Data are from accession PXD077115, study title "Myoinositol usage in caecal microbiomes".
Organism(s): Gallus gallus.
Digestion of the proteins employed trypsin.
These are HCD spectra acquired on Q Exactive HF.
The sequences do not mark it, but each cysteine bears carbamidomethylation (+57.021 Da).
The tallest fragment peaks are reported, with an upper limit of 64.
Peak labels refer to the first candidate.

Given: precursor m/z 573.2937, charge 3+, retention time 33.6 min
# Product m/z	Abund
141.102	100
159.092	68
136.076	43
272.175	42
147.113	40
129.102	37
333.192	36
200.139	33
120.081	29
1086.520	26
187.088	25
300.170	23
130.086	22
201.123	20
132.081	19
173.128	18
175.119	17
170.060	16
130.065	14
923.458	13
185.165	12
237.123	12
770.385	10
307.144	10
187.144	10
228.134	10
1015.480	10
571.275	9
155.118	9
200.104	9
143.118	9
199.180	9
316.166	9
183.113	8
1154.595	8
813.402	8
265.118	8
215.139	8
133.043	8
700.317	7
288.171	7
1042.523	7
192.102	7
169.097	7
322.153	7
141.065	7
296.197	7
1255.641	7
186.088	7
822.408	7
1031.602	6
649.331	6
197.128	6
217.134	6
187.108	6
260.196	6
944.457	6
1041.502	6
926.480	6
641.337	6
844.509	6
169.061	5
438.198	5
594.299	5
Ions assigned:
y1 147.113
y2 333.192
y6 770.385
y7 926.480
y8 1041.502
y9 1154.595
y10 1255.641
b2 300.170
y1-H2O 129.102
y1-NH3 130.086
y2-NH3 316.166
a2 272.175
int(PPQD) 438.198
imm. Y 136.076
imm. W 159.092
Top candidate: LWYTLDRPPQDWK
Assignment confidence: near certain, 98%
Mods: none
Elemental formula: C82H116N20O21
Explained intensity: 37%
Measured neutral mass: 1716.859 Da